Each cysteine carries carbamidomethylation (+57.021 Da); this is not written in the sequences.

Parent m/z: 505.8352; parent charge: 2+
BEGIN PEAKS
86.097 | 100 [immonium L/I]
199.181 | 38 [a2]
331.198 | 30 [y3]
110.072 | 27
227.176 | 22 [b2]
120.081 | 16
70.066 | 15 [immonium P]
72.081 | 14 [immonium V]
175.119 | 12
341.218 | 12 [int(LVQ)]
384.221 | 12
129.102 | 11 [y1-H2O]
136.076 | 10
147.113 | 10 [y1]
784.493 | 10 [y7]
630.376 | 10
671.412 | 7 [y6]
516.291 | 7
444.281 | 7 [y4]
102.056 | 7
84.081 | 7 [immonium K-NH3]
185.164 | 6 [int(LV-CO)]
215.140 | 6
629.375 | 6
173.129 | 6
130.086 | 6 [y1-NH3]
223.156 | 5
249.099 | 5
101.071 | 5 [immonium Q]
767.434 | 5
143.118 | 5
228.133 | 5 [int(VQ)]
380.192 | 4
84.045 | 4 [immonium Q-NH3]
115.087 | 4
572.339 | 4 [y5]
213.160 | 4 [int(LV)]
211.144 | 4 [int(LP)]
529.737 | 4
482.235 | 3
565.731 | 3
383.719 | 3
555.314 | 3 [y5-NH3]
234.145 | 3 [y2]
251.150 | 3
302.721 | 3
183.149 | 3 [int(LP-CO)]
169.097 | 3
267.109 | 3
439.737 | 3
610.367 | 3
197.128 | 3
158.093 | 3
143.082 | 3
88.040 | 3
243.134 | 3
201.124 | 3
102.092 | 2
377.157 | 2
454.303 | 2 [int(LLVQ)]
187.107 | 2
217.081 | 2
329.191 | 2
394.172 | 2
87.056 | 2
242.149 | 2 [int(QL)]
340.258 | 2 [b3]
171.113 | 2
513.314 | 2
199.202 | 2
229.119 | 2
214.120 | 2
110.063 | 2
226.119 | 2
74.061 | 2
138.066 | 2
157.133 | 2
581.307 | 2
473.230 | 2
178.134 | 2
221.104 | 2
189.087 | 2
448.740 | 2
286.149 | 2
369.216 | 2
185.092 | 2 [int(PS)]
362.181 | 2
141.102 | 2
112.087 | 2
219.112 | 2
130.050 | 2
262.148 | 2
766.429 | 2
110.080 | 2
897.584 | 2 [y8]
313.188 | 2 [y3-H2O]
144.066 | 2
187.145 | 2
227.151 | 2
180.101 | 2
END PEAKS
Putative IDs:
#1 LLLVQLPSK	99%
PTMs: none; Elemental formula: C48H87N11O12; Theoretical neutral mass: 1009.6536 Da; Explained intensity: 56%; Bond coverage: 8 of 8; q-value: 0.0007; Taxon: Caenorhabditis elegans; Residues the ladder does not order: none

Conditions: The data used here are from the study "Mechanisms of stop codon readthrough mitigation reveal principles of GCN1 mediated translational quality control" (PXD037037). Organisms in this study: Caenorhabditis elegans and Homo sapiens. For digestion, trypsin was used. MS2 spectra: HCD, acquired on Q Exactive HF.